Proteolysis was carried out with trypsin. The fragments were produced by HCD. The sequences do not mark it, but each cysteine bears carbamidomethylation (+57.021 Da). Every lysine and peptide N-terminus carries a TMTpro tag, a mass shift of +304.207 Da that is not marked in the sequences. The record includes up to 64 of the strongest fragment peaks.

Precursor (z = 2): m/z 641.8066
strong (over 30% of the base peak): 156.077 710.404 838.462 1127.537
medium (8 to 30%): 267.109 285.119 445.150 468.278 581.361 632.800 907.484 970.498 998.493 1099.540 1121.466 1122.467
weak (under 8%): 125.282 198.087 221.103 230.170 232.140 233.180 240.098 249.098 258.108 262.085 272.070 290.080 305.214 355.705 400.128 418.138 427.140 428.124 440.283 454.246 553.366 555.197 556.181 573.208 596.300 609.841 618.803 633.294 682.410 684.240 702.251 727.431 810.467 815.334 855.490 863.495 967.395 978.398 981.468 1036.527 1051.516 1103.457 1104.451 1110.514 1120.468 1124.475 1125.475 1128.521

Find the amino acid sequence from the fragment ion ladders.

Precursor: m/z 641.8066; charge: 2+; neutral mass: 1281.599 Da.

From the C-terminus, the y series, with water plus one proton (19.018) as its origin:
y1 156.077: +137.059 = H
y2 285.119: +129.042 = E
y3 445.150: +160.031 = C(+57.02)
y4 573.208: +128.058 = Q
y5 702.251: +129.043 = E
y6 815.334: +113.083 = L/I
MH+ - last y ion: 467.27 = Y with the terminal +304.21

b series, N-terminal end first, starting from the mass of a proton (1.007):
b1 468.278: +467.271 = Y with the terminal +304.21
b2 581.361: +113.083 = L/I
b3 710.404: +129.043 = E
b4 838.462: +128.058 = Q
b5 998.493: +160.031 = C(+57.02)
b6 1127.537: +129.044 = E
MH+ less water exceeds the last b ion by 137.06, corresponding to H

Record: peptide YLEQCEH, matched; mass 1281.598 Da, calculated. Caveat: nothing in these steps tells L from I.

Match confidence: 0.99
Identified fragments:
156.077 → y1 +H
285.119 → y2 +E
445.150 → y3 +C
573.208 → y4 +Q
702.251 → y5 +E
815.334 → y6 +L
468.278 → b1 +Y
581.361 → b2 +L
710.404 → b3 +E
838.462 → b4 +Q
998.493 → b5 +C
1127.537 → b6 +E
267.109 → y2-H2O
427.140 → y3-H2O
555.197 → y4-H2O
556.181 → y4-NH3
684.240 → y5-H2O
981.468 → b5-NH3
1110.514 → b6-NH3
440.283 → a1
553.366 → a2
682.410 → a3
810.467 → a4
970.498 → a5
1099.540 → a6
632.800 → precursor-H2O^2
633.294 → precursor-NH3^2
240.098 → int(EQ-H2O)
258.108 → int(EQ)
262.085 → int(CE-CO)
272.070 → int(CE-H2O)
290.080 → int(CE)
400.128 → int(EQC-H2O)
418.138 → int(EQC)
305.214 → intact tag